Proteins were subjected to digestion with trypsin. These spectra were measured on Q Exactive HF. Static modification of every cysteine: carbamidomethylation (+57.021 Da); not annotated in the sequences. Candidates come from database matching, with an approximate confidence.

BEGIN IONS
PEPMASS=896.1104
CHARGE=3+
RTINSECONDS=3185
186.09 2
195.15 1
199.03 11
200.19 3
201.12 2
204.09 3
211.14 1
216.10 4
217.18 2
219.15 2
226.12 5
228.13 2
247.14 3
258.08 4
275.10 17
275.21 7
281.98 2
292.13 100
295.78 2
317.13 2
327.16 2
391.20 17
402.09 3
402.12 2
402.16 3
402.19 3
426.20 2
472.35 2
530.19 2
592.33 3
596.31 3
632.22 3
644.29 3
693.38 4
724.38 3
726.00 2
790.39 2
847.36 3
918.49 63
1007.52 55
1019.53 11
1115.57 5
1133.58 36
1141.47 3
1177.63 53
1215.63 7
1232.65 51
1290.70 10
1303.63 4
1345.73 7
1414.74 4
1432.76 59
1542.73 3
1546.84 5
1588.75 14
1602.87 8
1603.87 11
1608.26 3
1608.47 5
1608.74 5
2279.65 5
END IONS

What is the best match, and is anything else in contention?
{"YQVFSDNTEGISIVNTPQTTTDKK": 0.99}

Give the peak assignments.
IS internal 201.12; NT internal 216.10; VF-28 internal 219.15; PQ internal 226.12; QV internal 228.13; VF internal 247.14; b2-17 275.10; y2 275.21; b2 292.13; TPQ internal 327.16; b3 391.20; y5 592.33; PQTTTD internal 644.29; y6 693.38; y8 918.49; y9 1019.53; y10-18 1115.57; y10 1133.58; b10 1141.47; y11-17 1215.63; y11 1232.65; y12 1345.73; y13-18 1414.74; y13 1432.76; y15 1602.87; y15 iso1 1603.87

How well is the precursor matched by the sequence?
Expected m/z 896.1117; deviation -1.5 ppm.

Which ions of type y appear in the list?
y2, y5, y6, y8, y9, y10, y11, y12, y13 and y15.

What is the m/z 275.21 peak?
Peak at m/z 275.21, assigned y2: the last 2 residues (KK), charge 1+.

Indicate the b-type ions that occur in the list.
b2, b3 and b10.